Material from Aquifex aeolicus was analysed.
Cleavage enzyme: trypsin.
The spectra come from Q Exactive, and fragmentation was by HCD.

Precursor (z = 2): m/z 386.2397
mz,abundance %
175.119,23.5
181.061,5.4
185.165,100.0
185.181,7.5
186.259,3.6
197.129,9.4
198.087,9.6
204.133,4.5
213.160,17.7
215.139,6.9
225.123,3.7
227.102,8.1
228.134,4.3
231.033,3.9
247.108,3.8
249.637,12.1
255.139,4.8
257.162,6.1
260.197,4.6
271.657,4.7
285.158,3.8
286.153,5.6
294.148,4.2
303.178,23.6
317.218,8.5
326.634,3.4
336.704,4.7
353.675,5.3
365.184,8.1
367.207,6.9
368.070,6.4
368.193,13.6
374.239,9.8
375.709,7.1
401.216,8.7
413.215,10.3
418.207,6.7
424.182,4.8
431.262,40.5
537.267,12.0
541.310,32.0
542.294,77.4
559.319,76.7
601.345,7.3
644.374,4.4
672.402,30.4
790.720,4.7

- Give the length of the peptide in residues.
  It contains 8 residues.

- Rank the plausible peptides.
  #1 VIQGGGLK: confident

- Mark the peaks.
  260.20 y2 | 317.22 y3 | 374.24 y4 | 431.26 y5 | 559.32 y6 | 672.40 y7 | 336.70 y7^2 | 213.16 b2 | 542.29 y6-17 | 185.17 a2 | 228.13 internal-GGL | 285.16 internal-GGGL

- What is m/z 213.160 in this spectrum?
  At m/z 213.160: b2, corresponding to the first 2 residues (VI), charge 1+.

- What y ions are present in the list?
  y2, y3, y4, y5, y6 and y7.

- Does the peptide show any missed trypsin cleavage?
  None.

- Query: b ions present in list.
  b2.